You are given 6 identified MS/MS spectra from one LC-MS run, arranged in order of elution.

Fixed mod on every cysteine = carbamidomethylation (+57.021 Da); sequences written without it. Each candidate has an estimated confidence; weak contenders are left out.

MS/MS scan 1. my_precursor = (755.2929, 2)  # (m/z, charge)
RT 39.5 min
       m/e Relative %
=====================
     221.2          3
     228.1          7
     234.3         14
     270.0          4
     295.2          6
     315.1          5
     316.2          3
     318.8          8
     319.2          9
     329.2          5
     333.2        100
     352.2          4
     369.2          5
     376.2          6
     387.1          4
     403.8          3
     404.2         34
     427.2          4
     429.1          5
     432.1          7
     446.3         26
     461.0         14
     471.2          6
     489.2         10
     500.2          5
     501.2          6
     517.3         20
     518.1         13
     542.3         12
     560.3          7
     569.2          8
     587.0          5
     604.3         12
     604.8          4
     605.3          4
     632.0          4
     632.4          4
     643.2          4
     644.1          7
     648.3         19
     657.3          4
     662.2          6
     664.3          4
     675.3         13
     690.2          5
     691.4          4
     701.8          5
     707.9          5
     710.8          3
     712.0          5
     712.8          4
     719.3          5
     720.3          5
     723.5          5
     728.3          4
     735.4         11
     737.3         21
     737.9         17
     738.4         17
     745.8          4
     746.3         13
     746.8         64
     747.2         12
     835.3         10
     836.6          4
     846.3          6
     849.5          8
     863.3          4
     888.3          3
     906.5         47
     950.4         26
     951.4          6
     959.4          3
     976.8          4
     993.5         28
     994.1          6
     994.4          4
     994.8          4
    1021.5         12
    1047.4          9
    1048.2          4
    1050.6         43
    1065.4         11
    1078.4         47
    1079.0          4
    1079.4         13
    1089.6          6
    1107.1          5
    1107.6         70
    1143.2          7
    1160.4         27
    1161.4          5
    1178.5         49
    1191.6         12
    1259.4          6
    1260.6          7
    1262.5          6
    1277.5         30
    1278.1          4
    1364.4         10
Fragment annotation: 329.2 (y3 +GPR), 604.3 (y5 +DC), 950.4 (y8 +DCA), 1078.4 (y10 +GA), 1191.6 (y11 +L), 1262.5 (y12 +A), 319.2 (b3 +SCA), 560.3 (b6 +LGA), 906.5 (b9 +DCA), 542.3 (b6-H2O), 404.2 (a4), 489.2 (y4 or b5), 675.3 (y6 or b7), 835.3 (y7 or b8), 1021.5 (y9 or b10), 746.8 (prec-H2O²⁺), 951.4 (y8 13C)
Leading candidate: SCALGADCADCGPR [98%]
Modified residues: only the fixed ones
Elemental formula: C56H92N20O23S3
Precursor neutral mass: 1508.571 Da

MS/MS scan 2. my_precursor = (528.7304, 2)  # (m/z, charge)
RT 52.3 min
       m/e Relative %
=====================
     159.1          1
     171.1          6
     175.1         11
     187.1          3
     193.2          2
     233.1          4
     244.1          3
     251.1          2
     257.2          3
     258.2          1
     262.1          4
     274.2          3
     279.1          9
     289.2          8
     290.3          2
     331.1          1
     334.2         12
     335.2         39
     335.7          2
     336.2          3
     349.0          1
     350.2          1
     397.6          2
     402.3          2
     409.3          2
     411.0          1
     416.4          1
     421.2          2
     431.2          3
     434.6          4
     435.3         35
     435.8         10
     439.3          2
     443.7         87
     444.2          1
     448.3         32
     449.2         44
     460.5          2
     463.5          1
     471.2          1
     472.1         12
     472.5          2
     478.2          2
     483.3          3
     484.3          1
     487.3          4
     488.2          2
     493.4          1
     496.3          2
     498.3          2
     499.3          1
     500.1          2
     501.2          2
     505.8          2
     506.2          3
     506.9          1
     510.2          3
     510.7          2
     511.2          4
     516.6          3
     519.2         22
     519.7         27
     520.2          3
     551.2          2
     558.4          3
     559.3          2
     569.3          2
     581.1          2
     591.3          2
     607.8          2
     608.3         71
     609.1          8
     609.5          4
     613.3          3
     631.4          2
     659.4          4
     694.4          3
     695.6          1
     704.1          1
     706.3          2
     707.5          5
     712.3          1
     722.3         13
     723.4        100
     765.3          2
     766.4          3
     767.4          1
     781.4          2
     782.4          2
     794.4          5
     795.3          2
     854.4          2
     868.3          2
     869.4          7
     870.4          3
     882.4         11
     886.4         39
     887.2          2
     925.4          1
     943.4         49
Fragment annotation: 175.1 (y1 +R), 335.2 (y2 +C), 448.3 (y3 +I), 608.3 (y4 +C), 723.4 (y5 +D), 886.4 (y6 +Y), 443.7 (y6²⁺), 943.4 (y7 +G), 472.1 (y7²⁺), 171.1 (b2 +LG), 334.2 (b3 +Y), 449.2 (b4 +D), 722.3 (b6 +CI), 882.4 (b7 +C), 868.3 (y6-H2O), 869.4 (y6-NH3), 519.7 (prec-H2O²⁺), 609.1 (y4 13C), 870.4 (y6-NH3 13C)
Leading candidate: LGYDCICR [99%]
Modified residues: only the fixed ones
Elemental formula: C43H69N13O14S2
Precursor neutral mass: 1055.446 Da

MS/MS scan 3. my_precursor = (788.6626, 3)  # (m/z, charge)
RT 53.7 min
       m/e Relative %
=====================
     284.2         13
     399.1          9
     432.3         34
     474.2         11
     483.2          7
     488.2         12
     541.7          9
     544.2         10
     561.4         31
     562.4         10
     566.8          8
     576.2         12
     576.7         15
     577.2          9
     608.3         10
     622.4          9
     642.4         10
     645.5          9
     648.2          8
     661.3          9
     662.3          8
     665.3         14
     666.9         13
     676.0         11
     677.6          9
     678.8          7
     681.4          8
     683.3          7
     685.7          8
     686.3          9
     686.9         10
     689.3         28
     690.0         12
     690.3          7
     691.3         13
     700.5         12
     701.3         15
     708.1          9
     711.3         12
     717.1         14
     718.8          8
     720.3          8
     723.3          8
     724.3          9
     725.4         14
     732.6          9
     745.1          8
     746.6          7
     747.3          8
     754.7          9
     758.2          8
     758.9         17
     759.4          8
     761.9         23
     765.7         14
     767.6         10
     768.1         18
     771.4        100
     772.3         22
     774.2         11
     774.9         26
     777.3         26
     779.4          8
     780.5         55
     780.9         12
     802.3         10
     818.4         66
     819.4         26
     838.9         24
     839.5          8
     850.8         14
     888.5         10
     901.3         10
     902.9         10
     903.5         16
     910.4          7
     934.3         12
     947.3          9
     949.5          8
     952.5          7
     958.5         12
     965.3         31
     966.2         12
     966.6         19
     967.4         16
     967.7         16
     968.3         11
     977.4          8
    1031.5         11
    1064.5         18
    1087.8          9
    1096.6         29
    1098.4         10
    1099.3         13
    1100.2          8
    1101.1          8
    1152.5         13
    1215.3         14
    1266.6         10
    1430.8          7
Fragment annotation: 432.3 (y3 +QER), 561.4 (y4 +E), 689.3 (y5 +Q), 818.4 (y6 +E), 965.3 (y7 +M(+15.99)), 483.2 (y7²⁺), 1266.6 (y9 +DW), 665.3 (b6), 779.4 (b8 +GG), 700.5 (b13²⁺), 544.2 (y4-NH3), 691.3 (b13-H2O²⁺), 562.4 (y4 13C), 819.4 (y6 13C), 966.2 (y7 13C)
Leading candidate: IGEVHEGGATM(+15.99)DWM(+15.99)EQEQER [98%]
Modified residues: oxidation on M11 and oxidation on M14
Elemental formula: C96H146N28O38S2
Precursor neutral mass: 2362.966 Da

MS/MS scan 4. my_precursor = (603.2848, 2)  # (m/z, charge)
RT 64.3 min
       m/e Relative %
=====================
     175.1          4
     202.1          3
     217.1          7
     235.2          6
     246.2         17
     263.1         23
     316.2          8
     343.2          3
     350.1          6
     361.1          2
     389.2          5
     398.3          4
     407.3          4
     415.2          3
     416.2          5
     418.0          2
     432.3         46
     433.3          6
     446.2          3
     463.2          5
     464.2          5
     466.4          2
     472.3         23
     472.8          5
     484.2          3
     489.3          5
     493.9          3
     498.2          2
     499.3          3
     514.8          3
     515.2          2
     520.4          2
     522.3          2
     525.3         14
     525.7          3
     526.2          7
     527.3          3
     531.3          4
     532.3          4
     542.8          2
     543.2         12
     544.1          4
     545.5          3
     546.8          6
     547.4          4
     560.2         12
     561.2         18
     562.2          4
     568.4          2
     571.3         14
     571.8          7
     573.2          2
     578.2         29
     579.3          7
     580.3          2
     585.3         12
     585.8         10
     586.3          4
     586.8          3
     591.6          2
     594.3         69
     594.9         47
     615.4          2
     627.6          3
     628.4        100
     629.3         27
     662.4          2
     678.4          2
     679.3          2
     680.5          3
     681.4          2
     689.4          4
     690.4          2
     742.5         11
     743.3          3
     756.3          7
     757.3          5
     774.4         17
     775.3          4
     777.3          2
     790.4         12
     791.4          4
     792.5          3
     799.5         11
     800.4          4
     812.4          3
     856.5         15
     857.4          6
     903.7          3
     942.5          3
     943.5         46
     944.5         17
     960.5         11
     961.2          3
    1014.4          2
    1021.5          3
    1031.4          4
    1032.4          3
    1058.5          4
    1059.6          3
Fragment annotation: 175.1 (y1 +R), 246.2 (y2 +A), 432.3 (y3 +W), 531.3 (y4 +V), 628.4 (y5 +P), 742.5 (y6 +N), 799.5 (y7 +G), 856.5 (y8 +G), 943.5 (y9 +S), 472.3 (y9²⁺), 1058.5 (y10 +D), 263.1 (b2 +FD), 350.1 (b3 +S), 407.3 (b4 +G), 578.2 (b6 +GN), 774.4 (b8 +PV), 960.5 (b9 +W), 1031.4 (b10 +A), 415.2 (y3-NH3), 389.2 (b4-H2O), 446.2 (b5-H2O), 560.2 (b6-H2O), 561.2 (b6-NH3), 756.3 (b8-H2O), 942.5 (b9-H2O), 1014.4 (b10-NH3), 235.2 (a2), 594.3 (prec-H2O²⁺), 433.3 (y3 13C), 562.2 (b6-NH3 13C), 579.3 (b6 13C), 629.3 (y5 13C), 743.3 (y6 13C), 775.3 (b8 13C), 800.4 (y7 13C), 857.4 (y8 13C), 944.5 (y9 13C), 1032.4 (b10 13C)
Leading candidate: FDSGGNPVWAR [99%]
Modified residues: none
Elemental formula: C54H76N16O16
Precursor neutral mass: 1204.555 Da

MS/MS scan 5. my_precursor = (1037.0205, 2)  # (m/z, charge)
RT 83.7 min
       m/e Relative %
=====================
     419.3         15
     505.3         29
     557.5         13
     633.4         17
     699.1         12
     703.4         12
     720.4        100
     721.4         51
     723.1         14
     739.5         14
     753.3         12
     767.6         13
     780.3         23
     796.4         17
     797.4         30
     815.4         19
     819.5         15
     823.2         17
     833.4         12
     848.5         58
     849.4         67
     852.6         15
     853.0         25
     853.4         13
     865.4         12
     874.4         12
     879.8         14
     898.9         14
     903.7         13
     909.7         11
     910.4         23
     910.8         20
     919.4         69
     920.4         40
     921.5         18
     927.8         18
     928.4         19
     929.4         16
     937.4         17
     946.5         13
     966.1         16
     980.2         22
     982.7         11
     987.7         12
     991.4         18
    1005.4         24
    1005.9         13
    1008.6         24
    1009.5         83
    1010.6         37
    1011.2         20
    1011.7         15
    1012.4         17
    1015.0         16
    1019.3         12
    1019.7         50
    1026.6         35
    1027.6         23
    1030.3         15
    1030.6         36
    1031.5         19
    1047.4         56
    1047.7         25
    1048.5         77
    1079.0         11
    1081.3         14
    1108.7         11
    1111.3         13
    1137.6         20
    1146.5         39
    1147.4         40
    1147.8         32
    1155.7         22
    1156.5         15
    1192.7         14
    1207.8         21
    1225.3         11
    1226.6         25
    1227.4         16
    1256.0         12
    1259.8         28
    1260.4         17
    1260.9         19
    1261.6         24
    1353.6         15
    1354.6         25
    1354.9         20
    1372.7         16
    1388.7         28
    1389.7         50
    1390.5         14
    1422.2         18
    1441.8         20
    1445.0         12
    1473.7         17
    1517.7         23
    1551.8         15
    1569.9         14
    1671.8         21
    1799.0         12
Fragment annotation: 505.3 (y4), 633.4 (y5 +Q), 720.4 (y6 +S), 848.5 (y7 +Q), 919.4 (y8 +A), 1047.4 (y9 +Q), 1146.5 (y10 +V), 1259.8 (y11 +L), 1388.7 (y12 +E), 815.4 (y14²⁺ +LQ), 1026.6 (b9), 1353.6 (b12 +QAQ), 703.4 (y6-NH3), 796.4 (b7-H2O), 797.4 (b7-NH3), 910.4 (b8-NH3), 1008.6 (b9-H2O), 1009.5 (b9-NH3), 1137.6 (b10-NH3), 1551.8 (b14-NH3), 721.4 (y6 13C), 920.4 (y8 13C), 1010.6 (b9-NH3 13C), 1027.6 (b9 13C)
Leading candidate: TVENLQELVQAQSQTQEK [99%]
Modified residues: none
Elemental formula: C86H145N25O34
Precursor neutral mass: 2072.026 Da

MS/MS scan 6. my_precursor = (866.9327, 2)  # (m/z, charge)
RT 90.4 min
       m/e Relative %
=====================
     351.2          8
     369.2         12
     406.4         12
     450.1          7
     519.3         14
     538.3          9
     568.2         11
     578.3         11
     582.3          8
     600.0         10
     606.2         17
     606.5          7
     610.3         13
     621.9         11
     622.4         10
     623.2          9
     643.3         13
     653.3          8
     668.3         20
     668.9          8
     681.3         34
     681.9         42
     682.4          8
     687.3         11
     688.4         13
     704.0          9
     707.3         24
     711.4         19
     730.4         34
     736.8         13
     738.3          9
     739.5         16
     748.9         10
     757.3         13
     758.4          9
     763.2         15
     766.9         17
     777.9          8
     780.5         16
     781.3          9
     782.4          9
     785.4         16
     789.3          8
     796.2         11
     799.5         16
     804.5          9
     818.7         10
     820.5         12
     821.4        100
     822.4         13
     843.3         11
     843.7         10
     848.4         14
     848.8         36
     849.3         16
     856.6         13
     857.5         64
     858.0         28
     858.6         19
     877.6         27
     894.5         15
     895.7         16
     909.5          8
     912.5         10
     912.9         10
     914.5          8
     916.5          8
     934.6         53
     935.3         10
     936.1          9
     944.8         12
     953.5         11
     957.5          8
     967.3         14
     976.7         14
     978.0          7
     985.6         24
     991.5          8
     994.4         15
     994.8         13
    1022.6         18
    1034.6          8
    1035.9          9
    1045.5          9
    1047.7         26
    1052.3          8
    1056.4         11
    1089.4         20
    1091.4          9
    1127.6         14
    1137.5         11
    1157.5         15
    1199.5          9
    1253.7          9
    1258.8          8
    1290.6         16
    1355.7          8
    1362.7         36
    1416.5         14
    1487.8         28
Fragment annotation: 519.3 (y5), 606.2 (y6 +S), 707.3 (y7 +T), 821.4 (y8 +N), 934.6 (y9 +L), 1047.7 (y10 +L), 1290.6 (y12 +NE), 766.9 (y14²⁺ +LE), 799.5 (b7), 912.5 (b8 +L), 1127.6 (b10 +NT), 1487.8 (b14), 916.5 (y9-H2O), 668.3 (b6-H2O), 782.4 (b7-NH3), 894.5 (b8-H2O), 857.5 (prec-H2O²⁺), 822.4 (y8 13C)
Leading candidate: LSLENELLNTSSDAAR [99%]
Modified residues: none
Elemental formula: C71H121N21O29
Precursor neutral mass: 1731.851 Da

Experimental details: Organism of origin: Prymnesium parvum. Digestion: trypsin. Spectra were recorded on Orbitrap Fusion using CID fragmentation. MS2 resolution: low (0.5 m/z tolerance).